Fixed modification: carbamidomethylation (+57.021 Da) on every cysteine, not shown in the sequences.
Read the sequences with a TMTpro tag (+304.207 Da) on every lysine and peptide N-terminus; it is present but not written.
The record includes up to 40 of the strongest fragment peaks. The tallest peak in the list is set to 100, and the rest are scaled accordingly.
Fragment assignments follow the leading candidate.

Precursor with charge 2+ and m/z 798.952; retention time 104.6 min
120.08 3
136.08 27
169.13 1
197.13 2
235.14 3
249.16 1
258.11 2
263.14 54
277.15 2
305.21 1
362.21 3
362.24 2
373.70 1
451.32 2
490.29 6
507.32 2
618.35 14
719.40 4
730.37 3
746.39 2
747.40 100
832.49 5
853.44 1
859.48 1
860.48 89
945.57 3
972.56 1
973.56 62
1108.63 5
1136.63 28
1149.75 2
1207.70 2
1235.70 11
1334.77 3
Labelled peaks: b4 747.40 | b5 860.48 | b6 973.56 | y2 263.14 | b7 1136.63 | imm(Y) 136.08 | b3 618.35 | b8 1235.70 | b2 490.29 | a5 832.49 | a7 1108.63 | a4 719.40 | a6 945.57 | imm(F) 120.08 | b4-NH3 730.37 | y3 362.21 | b9 1334.77 | internal LY 277.15 | internal VP 197.13 | b1 362.24 | internal QE 258.11 | a8 1207.70 | internal LY-CO 249.16 | internal VP-CO 169.13 | tag ion 305.21
Likeliest peptide: GQQELLYVVPF
Est. probability: 99%
Calculated monoisotopic mass: 1595.8884 Da | Matched intensity: 96% | Backbone bonds with an ion: 9 of 10 | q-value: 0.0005 | Protein's organism: Rattus norvegicus | Measured neutral mass: 1595.889 Da | Specificity: one end was not made by the enzyme | Stretches of unproven order: P10-F11

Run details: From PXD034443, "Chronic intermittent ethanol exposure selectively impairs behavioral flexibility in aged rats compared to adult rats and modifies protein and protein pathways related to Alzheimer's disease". This sample is of Rattus norvegicus origin. Sample details: material: hippocampus; time: aged (70 weeks old at start); tmt mix: ethanol gavage and water gavage rats; fraction: 4. enzyme=trypsin. Instrument of acquisition: Q Exactive HF.